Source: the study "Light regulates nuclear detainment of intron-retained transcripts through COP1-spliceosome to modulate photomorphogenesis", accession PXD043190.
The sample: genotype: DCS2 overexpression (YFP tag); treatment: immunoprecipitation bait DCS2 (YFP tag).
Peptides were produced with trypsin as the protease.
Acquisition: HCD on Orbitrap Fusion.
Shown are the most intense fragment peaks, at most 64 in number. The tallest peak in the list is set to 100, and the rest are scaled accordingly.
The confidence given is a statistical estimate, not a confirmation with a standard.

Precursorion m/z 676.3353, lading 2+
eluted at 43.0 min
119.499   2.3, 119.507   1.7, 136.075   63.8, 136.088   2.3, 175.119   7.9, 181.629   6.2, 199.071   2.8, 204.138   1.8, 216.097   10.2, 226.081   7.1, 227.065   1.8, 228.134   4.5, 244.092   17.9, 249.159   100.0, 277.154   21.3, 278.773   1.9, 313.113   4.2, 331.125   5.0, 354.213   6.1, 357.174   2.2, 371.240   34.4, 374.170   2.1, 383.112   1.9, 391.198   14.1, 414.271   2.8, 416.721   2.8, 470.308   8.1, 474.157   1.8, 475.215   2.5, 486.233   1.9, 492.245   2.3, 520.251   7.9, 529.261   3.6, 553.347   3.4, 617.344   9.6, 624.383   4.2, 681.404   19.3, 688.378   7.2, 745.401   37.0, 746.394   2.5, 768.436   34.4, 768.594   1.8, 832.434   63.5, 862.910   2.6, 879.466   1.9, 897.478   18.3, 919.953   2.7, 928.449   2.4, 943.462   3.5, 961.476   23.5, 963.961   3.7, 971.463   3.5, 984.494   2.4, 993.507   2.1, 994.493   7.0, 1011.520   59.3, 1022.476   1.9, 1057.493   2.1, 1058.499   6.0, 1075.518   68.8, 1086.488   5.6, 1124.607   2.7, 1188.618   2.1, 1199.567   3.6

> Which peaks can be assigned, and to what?
a2 = 249.159, y10 = 1075.518, imm. Y = 136.075, y8 = 832.434, y10-CH4SO = 1011.520, y7 = 745.401, y3 = 371.240, y8-CH4SO = 768.436, y9 = 961.476, b2 = 277.154, y7-CH4SO = 681.404, y9-CH4SO = 897.478, int(NE) = 244.092, b3 = 391.198, int(SGA) = 216.097, y5 = 617.344, y4 = 470.308, y1 = 175.119, y6 = 688.378, int(NE-H2O) = 226.081, y3-NH3 = 354.213, y10-NH3 = 1058.499, int(NES) = 331.125, int(IN) = 228.134, y6-CH4SO = 624.383, int(NES-H2O) = 313.113, y10-H2O++ = 529.261, y9-H2O = 943.462, y5-CH4SO = 553.347, y8++ = 416.721, y11-CH4SO = 1124.607, int(INE) = 357.174, b3-NH3 = 374.170

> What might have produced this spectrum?
YINESGAM[Oxidation]VPVR
Reliability: 99%
Also possible: none close

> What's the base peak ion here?
m/z 249.159 is a2: the first 2 residues (YI), charge 1+, minus CO.

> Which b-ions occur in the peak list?
b2 and b3.

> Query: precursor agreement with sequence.
Expected m/z 676.3374; deviation -3.1 ppm.

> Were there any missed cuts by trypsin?
Missed cleavages: none.